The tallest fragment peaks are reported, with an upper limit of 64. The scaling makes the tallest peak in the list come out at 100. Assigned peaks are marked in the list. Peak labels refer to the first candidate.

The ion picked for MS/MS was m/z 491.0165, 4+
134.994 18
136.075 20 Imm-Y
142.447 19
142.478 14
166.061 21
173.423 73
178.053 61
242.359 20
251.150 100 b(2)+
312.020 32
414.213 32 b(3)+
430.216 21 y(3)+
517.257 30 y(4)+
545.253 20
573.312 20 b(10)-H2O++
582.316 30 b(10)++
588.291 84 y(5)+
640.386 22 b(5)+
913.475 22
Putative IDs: {"LHYLLLHTDGPLASS[Dehydrated]WR": 0.30, "LHYLLLHTDGPLAS[Dehydrated]SWR": 0.05}
Too few site-determining ions to place the modification firmly.
Observed mass: 1960.037 Da

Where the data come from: This sample is of Homo sapiens origin. Sample details: strain: HepG2; material: cell lysate; extract: anti-Flag pull-down; time: 24 h after adenovirus. The digest was prepared with trypsin. Instrument used: Orbitrap Fusion. Fragmentation used: HCD.